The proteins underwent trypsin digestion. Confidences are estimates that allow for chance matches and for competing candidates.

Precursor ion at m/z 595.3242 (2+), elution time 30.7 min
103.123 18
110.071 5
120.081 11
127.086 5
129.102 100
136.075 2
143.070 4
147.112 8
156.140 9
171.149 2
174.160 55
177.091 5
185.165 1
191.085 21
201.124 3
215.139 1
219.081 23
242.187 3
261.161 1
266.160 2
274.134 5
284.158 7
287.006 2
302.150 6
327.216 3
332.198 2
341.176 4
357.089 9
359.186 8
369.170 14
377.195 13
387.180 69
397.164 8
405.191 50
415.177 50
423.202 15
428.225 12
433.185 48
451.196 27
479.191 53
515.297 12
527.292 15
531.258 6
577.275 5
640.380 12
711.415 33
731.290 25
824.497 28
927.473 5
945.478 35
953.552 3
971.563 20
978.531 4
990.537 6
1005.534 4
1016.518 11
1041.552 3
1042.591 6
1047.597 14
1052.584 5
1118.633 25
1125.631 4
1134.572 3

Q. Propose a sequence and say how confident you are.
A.
- M[Oxidation]AFLAIVGSHK, probability 99%

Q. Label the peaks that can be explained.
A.
m/z 147.112: y1
m/z 428.225: y4
m/z 527.292: y5
m/z 640.380: y6
m/z 711.415: y7
m/z 824.497: y8
m/z 971.563: y9
m/z 1042.591: y10
m/z 219.081: b2
m/z 129.102: y1-H2O
m/z 266.160: y2-H2O
m/z 953.552: y9-H2O
m/z 302.150: b3-CH4SO
m/z 191.085: a2
m/z 332.198: internal AFL
m/z 110.071: Imm-H
m/z 120.081: Imm-F

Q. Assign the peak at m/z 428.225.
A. The ion at m/z 428.225 is y4, corresponding to the last 4 residues (GSHK), charge 1+.

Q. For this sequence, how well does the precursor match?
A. Error +1.1 ppm vs. calculated m/z 595.3235.

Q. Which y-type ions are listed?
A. y1, y4, y5, y6, y7, y8, y9 and y10.